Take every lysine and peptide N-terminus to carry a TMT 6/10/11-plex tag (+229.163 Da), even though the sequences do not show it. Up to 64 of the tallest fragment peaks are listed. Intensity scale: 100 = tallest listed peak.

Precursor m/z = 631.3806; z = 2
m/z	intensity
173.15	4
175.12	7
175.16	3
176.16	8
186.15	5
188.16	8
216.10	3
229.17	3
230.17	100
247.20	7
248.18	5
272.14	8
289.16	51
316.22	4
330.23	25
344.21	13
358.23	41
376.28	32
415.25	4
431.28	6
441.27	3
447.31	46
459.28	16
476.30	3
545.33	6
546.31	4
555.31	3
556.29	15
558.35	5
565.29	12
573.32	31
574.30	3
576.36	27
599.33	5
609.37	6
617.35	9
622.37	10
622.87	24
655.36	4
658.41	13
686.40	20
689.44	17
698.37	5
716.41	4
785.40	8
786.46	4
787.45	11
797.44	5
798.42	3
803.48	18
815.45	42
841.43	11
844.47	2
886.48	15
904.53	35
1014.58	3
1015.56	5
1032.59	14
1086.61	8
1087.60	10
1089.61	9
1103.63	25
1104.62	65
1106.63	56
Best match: QTNLEAK 0.99
Chemical formula: C49[13C]8H98N12[15N]2O17
Monoisotopic mass: 1260.7443 Da
Share of listed intensity explained: 59%
Bonds covered: 6 of 6
Neutral mass: 1260.747 Da
Peak labels: cleaved tag 230.17 | y2 447.31 | b5 815.45 | b1 358.23 | y6 904.53 | y1 376.28 | b3 573.32 | y3 576.36 | a1 330.23 | parent-NH3 2+ 622.87 | b4 686.40 | y5 803.48 | y4 689.44 | b2 459.28 | b3-NH3 556.29 | b6 886.48 | a4 658.41 | a5 787.45 | parent-H2O 2+ 622.37 | a3 545.33 | a2 431.28 | b5-H2O 797.44 | y3-H2O 558.35 | y5-NH3 786.46 | b5-NH3 798.42 | internal TN 216.10 | b3-H2O 555.31 | b2-H2O 441.27

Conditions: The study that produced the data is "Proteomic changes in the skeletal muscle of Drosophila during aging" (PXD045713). This one is from Drosophila melanogaster. Recorded for this sample: run type: fraction series; strain: w1118; material: thorax (skeletal muscle), male; mixed conditions: age 1 week and 8 weeks; fraction: 13. Proteins were digested with trypsin. Instrument: Orbitrap Fusion (fragmentation by HCD).